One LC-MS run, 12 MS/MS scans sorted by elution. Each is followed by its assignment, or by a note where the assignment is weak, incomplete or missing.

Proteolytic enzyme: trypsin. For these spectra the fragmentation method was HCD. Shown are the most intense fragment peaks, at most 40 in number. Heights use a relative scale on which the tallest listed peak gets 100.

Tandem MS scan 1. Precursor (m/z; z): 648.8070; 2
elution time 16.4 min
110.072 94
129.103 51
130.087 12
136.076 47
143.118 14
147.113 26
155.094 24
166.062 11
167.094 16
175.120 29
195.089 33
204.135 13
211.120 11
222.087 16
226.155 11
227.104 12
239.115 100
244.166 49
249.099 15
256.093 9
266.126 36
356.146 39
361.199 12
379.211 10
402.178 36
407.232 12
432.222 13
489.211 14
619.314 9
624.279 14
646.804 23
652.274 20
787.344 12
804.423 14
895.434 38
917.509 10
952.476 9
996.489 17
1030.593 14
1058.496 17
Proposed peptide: GSEANSSAVSYPK
Match confidence: very likely, 90%
Modifications: none; Calculated mass: 1295.5994 Da; Precursor mass error: +0.1 ppm; Cleavages seen: 4 of 12; Observed mass: 1295.599 Da
Ion assignments:
y1-H2O	129.10
y2	244.17
Imm-Y	136.08
y1	147.11
y1-NH3	130.09
y3	407.23
y2-H2O	226.16
y9	952.48
b3-H2O	256.09

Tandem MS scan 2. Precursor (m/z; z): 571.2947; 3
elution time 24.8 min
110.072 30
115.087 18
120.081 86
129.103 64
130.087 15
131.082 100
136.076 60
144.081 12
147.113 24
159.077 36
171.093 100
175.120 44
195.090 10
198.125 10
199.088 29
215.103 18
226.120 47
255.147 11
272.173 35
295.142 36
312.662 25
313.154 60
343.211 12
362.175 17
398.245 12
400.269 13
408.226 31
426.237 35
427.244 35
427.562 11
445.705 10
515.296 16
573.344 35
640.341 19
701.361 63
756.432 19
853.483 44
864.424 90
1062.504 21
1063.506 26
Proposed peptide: VDFAPGGTNPPHIHPR
Match confidence: very likely, 90%
Modifications: none; Calculated mass: 1710.8590 Da; Precursor mass error: +1.9 ppm; Cleavages seen: 7 of 15; Observed mass: 1710.862 Da
Ion assignments:
Imm-F	120.08
TNP internal	313.15
APG internal	226.12
y1	175.12
y7	853.48
TNP-H2O internal	295.14
y7++	427.24
y2	272.17
Imm-H	110.07
y12++	640.34
y6	756.43
b2	215.10
b3	362.18
y2-NH3	255.15

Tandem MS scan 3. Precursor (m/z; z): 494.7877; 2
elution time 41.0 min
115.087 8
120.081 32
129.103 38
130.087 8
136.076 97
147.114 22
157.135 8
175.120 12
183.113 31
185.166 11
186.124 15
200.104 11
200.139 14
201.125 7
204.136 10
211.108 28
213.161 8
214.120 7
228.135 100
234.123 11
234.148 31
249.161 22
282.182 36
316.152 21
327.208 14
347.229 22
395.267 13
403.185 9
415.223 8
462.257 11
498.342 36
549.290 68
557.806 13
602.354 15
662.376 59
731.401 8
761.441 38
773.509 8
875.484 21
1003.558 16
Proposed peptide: LNVLSDLSK
Match confidence: near certain, 99%
Modifications: none; Calculated mass: 987.5601 Da; Precursor mass error: +0.8 ppm; Cleavages seen: 8 of 8; Observed mass: 987.561 Da
Ion assignments:
b2	228.14
y5	549.29
y6	662.38
y7	761.44
y1-H2O	129.10
y2	234.15
LS-H2O internal	183.11
b2-NH3	211.11
y3	347.23
y1	147.11
LSD internal	316.15
y8	875.48
NV-CO internal	186.12
b3	327.21
a2	200.14
VL-CO internal	185.17
y4	462.26
SDLS internal	403.19
y1-NH3	130.09
VLSD internal	415.22
VL internal	213.16
LS internal	201.13
NV internal	214.12

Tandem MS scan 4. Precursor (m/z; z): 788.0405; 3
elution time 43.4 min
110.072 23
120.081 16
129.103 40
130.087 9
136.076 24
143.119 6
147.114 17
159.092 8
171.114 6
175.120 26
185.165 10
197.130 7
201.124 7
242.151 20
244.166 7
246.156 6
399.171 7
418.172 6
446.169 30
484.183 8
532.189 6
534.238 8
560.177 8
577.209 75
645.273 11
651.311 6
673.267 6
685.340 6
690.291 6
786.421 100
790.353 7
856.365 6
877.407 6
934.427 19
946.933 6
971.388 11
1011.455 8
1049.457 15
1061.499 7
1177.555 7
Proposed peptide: GALVELEETDQKDGPEFEEAR
Match confidence: near certain, 99%
Modifications: none; Calculated mass: 2361.0972 Da; Precursor mass error: +1.0 ppm; Cleavages seen: 10 of 20; Observed mass: 2361.100 Da
Ion assignments:
y1	175.12
b3	242.15
y8	934.43
Imm-F	120.08
y9	1049.46
y17++	1011.46
y10	1177.56
y16++	946.93
y5	651.31
y7	877.41
y2	246.16

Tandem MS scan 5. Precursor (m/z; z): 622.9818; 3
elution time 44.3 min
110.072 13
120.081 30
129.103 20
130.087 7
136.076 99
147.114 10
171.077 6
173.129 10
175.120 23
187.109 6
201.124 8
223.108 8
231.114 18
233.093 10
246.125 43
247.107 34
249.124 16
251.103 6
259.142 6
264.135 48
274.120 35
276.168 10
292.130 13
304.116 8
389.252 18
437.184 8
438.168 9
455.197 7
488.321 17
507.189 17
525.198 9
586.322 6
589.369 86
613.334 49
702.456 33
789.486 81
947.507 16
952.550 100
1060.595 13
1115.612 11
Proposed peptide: EFSTDVQIDEESVLKK
Match confidence: toss-up, 60%
Alternative assignments: something unlisted (toss-up, 40%)
Observed mass: 1865.924 Da
Ion assignments:
Imm-F	120.08
y1-H2O	129.10
a2	249.12
y8	947.51
y9	1060.60
y1	147.11
y1-NH3	130.09
y10-NH3++	586.32
Further peaks fit a co-eluting peptide: QYYSITVLTR, 2+, precursor 622.34. Ions: y1 175.12, y2 276.17, b2 292.13, y3 389.25, y4 488.32, y5 589.37, y7 789.49, y8 952.55, y9 1115.61

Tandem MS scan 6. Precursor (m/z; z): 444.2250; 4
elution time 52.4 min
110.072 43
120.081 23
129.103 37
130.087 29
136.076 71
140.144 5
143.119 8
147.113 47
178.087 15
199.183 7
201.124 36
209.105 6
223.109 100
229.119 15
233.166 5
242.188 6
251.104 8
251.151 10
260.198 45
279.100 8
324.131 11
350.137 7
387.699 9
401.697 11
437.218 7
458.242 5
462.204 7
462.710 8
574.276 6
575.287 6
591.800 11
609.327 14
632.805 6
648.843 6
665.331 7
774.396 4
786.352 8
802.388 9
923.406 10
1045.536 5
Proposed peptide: SYDLLHADHLFSDIK
Match confidence: very likely, 90%
Modifications: none; Calculated mass: 1772.8733 Da; Precursor mass error: -1.4 ppm; Cleavages seen: 6 of 14; Observed mass: 1772.871 Da
Ion assignments:
a2	223.11
Imm-Y	136.08
y1	147.11
y2	260.20
Imm-H	110.07
y1-H2O	129.10
DL-CO internal	201.12
y1-NH3	130.09
Imm-F	120.08
DL internal	229.12
y5	609.33
HAD internal	324.13
y10++	591.80
LH internal	251.15
YD internal	279.10
b2	251.10
FSD internal	350.14
LHAD internal	437.22
HA internal	209.11
y2-H2O	242.19
y9	1045.54

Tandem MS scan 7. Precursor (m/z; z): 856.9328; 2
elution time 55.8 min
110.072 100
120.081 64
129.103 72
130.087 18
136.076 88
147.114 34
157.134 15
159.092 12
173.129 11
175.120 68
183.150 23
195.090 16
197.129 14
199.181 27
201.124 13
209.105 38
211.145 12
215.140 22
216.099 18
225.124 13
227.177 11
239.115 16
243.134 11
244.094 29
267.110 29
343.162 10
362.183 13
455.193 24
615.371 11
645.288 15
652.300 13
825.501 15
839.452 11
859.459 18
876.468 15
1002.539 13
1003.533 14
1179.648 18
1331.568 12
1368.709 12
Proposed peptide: HELLEYALVYGDYK
Match confidence: toss-up, 60%
Alternative assignments: something unlisted (toss-up, 40%)
Observed mass: 1711.851 Da
Ion assignments:
Imm-H	110.07
Imm-Y	136.08
y1-H2O	129.10
y1	147.11
b2	267.11
y1-NH3	130.09
a2	239.12
y5	645.29
b3-H2O	362.18

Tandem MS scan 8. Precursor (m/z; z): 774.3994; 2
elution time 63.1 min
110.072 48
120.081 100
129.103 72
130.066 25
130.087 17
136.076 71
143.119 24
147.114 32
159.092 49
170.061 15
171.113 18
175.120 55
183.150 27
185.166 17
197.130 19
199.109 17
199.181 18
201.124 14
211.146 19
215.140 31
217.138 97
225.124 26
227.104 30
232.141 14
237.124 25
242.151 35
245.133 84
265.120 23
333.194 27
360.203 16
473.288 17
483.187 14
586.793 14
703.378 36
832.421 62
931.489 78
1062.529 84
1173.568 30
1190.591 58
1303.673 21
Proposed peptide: MLIQMVETELGQR
Match confidence: near certain, 99%
Modifications: none; Calculated mass: 1546.7847 Da; Precursor mass error: -0.3 ppm; Cleavages seen: 9 of 12; Observed mass: 1546.784 Da
Ion assignments:
a2	217.14
y9	1062.53
b2	245.13
y8	931.49
y7	832.42
y10	1190.59
y1	175.12
y6	703.38
IQ internal	242.15
y10-NH3	1173.57
LG-CO internal	143.12
y11	1303.67
LG internal	171.11
y4	473.29
y3	360.20
y10-H2O++	586.79

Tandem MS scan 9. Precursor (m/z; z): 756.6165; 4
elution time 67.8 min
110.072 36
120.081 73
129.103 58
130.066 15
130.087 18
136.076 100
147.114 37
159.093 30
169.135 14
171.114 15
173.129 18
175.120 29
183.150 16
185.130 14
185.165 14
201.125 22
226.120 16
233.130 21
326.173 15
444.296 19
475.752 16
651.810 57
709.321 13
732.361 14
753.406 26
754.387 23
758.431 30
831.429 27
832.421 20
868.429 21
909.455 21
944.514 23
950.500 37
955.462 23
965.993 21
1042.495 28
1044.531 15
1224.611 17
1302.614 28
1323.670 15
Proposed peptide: DKYPDLVIYTDVALDPYSSDGHDGIVR
Match confidence: toss-up, 60%
Alternative assignments: DKYPDIVIYTDVALDPYSSDGHDGIVR (long shot, 25%)
I/L variants: identical fragment masses.
Observed mass: 3022.437 Da
Ion assignments, taking the likeliest candidate:
Imm-Y	136.08
y12++	651.81
Imm-H	110.07
y1	175.12
y10	1042.50
y12	1302.61
b7	831.43
y7	753.41
b8	944.51
y9	955.46
y8	868.43
y4	444.30
b2-H2O	226.12
PDL internal	326.17
b11	1323.67
VA internal	171.11
AL internal	185.13
b6	732.36
y13++	709.32

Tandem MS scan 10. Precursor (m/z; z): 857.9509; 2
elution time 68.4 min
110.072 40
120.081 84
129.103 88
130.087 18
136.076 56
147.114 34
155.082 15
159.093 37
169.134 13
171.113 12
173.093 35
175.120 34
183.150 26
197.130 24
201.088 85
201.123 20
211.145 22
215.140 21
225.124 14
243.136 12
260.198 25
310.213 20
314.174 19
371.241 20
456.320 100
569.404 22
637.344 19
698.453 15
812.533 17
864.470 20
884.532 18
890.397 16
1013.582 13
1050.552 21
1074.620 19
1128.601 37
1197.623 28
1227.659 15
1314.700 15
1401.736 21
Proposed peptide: AELSSVDEWELPVLK
Match confidence: likely, 70%
Alternative assignments: AEISSVDEWELPVLK (long shot, 30%)
I/L variants: identical fragment masses.
Observed mass: 1713.887 Da
Ion assignments, taking the likeliest candidate:
y4	456.32
y1-H2O	129.10
b2	201.09
Imm-W	159.09
y9	1128.60
a2	173.09
y1	147.11
LP-CO internal	183.15
y2	260.20
PV internal	197.13
y5	569.40
LP internal	211.15
y12	1401.74
EL-CO internal	215.14
LPV internal	310.21
LS internal	201.12
b3	314.17
y1-NH3	130.09
y7	884.53
y11	1314.70
y10	1227.66
y6	698.45
EL-H2O internal	225.12
y8	1013.58
PV-CO internal	169.13
EL internal	243.14
Further peaks fit a co-eluting peptide: SKDGGLDVIETYVFWNIHEPVR, 3+, precursor 858.78. Ions: y1 175.12, y3 371.24, y5 637.34, y7 864.47, y8 1050.55, y9 1197.62

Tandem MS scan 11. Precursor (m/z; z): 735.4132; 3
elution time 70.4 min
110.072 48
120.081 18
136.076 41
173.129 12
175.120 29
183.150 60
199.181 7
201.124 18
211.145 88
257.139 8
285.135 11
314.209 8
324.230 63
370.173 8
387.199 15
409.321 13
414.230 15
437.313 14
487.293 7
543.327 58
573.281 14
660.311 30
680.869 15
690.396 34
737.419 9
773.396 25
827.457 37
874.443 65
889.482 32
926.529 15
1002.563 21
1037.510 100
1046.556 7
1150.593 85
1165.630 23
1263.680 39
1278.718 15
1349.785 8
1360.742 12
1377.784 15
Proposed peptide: LRLDYLDLYLVHFPVATR
Match confidence: very likely, 90%
Modifications: none; Calculated mass: 2203.2154 Da; Precursor mass error: +1.1 ppm; Cleavages seen: 8 of 17; Observed mass: 2203.218 Da
Ion assignments:
y5	543.33
Imm-H	110.07
Imm-Y	136.08
y7	827.46
y6	690.40
b7	889.48
y1	175.12
b9	1165.63
b8	1002.56
Imm-F	120.08
b11	1377.78
b10	1278.72
y7++	414.23
y8	926.53
a11	1349.79

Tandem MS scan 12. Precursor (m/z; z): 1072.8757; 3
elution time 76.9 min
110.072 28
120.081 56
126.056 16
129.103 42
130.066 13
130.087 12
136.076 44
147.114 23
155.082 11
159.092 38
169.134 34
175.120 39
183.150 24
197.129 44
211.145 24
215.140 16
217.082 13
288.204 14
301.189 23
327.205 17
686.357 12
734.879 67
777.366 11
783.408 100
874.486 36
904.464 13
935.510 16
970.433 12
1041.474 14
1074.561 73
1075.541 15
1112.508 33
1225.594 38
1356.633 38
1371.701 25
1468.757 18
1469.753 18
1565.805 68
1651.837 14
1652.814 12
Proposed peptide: EELGFEHQAAIMPVVPPPEQLLNMEEIR
Match confidence: very likely, 90%
Modifications: none; Calculated mass: 3215.5995 Da; Precursor mass error: +1.8 ppm; Cleavages seen: 11 of 27; Observed mass: 3215.605 Da
Ion assignments:
y13++	783.41
y13	1565.81
y12++	734.88
Imm-F	120.08
PV internal	197.13
y1	175.12
b12	1356.63
b11	1225.59
PV-CO internal	169.13
b10	1112.51
Imm-H	110.07
y11	1371.70
y12 isotope	1469.75
y12	1468.76
b9	1041.47
b15	1651.84
y2	288.20
y7	904.46
y11++	686.36
b8	970.43